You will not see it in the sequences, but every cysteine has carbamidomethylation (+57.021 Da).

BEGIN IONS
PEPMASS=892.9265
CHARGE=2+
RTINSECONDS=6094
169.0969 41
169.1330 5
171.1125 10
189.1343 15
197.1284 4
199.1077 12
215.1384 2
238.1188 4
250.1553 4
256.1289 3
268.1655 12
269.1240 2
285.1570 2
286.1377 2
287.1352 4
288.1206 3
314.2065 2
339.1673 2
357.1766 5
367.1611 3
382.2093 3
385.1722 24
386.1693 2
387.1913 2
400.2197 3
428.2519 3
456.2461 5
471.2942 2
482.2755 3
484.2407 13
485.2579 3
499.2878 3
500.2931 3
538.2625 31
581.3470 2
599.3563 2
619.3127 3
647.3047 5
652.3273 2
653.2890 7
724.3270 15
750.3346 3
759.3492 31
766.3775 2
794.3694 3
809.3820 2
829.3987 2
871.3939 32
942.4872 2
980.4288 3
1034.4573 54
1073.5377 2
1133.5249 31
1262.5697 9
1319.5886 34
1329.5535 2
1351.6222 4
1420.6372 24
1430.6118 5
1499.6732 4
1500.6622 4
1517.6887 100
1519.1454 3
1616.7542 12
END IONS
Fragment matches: 189.13 -> y1 +R(me), 538.26 -> y4 +SFD, 653.29 -> y5 +D, 724.33 -> y6 +A, 871.39 -> y7 +F, 1034.46 -> y8 +Y, 1133.52 -> y9 +V, 1262.57 -> y10 +E, 1319.59 -> y11 +G, 1420.64 -> y12 +T, 1517.69 -> y13 +P, 759.35 -> y13²⁺, 1616.75 -> y14 +V, 169.10 -> b2 +AP, 268.17 -> b3 +V, 652.33 -> b7, 287.14 -> y2-NH3, 1499.67 -> y13-H2O, 1500.66 -> y13-NH3, 250.16 -> b3-H2O, 169.13 -> int. PV-CO, 171.11 -> int. PT-CO, 197.13 -> int. PV, 199.11 -> int. PT, 238.12 -> int. PTG-H2O, 256.13 -> int. PTG, 286.14 -> int. GEV, 288.12 -> int. TGE, 385.17 -> int. PTGE, 484.24 -> int. PTGEV, 647.30 -> int. PTGEVY
Shortlist: {"APVPTGEVYFADSFDR(me)": "very likely, 90%"}
Mods: methylation on R16 | Formula: C82H117N19O26 | Monoisotopic mass: 1783.8417 Da | Error: -1.8 ppm | Share of listed intensity explained: 86% | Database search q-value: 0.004 | From protein: Calnexin (CANX, P27824) | Location: 62-77 | Precursor neutral mass: 1783.838 Da | Order not shown by the fragments: A1-P2, S13-D15

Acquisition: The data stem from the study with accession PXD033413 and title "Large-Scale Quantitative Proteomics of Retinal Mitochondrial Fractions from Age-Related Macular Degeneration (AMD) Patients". The sample derives from Homo sapiens. Sample conditions: material: retinal pigment epithelium, organelle-enriched fraction; clinical group: no AMD (Minnesota Grading System stage 1). The peptides result from digestion with trypsin. Mass spectrometer: Orbitrap Fusion Lumos.